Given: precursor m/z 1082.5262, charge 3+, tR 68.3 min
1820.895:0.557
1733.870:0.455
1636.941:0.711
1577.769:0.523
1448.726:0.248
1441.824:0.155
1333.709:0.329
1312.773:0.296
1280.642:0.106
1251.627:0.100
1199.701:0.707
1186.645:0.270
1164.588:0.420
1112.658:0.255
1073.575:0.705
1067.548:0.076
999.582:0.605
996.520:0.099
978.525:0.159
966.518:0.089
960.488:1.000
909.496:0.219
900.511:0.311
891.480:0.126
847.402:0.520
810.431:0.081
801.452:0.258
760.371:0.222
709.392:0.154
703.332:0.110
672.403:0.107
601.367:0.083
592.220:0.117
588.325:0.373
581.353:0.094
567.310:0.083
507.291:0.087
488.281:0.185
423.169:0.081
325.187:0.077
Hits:
1) QYMWLFDEALQSGVEDFLILSGDHLYR | fairly high
Modifications: none | Elemental formula: C150H217N35O44S | Monoisotopic mass: 3244.5539 Da
Peak identities: 588.325 -> y4, 760.371 -> y6, 847.402 -> y7, 960.488 -> y8, 1073.575 -> y9, 1186.645 -> y10, 1333.709 -> y11, 1448.726 -> y12, 1577.769 -> y13, 1733.870 -> y15, 1820.895 -> y16, 423.169 -> b3, 592.220 -> b4-17

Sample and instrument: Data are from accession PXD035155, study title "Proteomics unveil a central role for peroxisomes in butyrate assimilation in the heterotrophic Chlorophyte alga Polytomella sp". The sample was prepared from Polytomella sp. SAG 198.80. Conditions of this sample: strain: SAG 198.80; material: cells; medium: HBP medium with butyrate (1 gC/L); time: exponential growth phase. The enzyme used for digestion was trypsin. Acquisition instrument: Q Exactive HF.